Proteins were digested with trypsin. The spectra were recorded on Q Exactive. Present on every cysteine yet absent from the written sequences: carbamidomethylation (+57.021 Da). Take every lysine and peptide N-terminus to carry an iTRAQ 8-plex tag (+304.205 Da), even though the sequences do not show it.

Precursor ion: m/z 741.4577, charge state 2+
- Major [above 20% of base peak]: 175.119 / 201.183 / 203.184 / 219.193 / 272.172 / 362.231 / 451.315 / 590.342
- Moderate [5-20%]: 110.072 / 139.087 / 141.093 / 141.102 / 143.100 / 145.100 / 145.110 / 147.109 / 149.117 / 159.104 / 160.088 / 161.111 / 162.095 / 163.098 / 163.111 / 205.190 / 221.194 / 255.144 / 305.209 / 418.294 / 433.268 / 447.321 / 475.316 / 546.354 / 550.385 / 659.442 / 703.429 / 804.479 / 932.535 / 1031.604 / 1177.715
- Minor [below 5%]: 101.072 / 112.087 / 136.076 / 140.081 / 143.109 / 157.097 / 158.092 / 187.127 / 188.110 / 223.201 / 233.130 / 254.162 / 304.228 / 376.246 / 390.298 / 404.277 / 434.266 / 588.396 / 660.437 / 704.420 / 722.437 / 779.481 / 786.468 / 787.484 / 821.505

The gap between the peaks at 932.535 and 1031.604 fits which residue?
Spacing 99.069 -> valine (V), residue mass 99.068.

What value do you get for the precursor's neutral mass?
Multiplying (m/z − 1.00728) by 2 gives a neutral mass of 1480.901 Da.

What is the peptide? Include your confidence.
GIDLTQVK (prob. 99%)

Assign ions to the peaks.
451.315	y1 +K
550.385	y2 +V
779.481	y4 +TQ
362.231	b1 +G
475.316	b2 +I
590.342	b3 +D
703.429	b4 +L
804.479	b5 +T
932.535	b6 +Q
1031.604	b7 +V
660.437	y3-H2O
786.468	b5-H2O
447.321	a2
101.072	imm(Q)
305.209	cleaved tag

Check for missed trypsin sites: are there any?
No site was missed.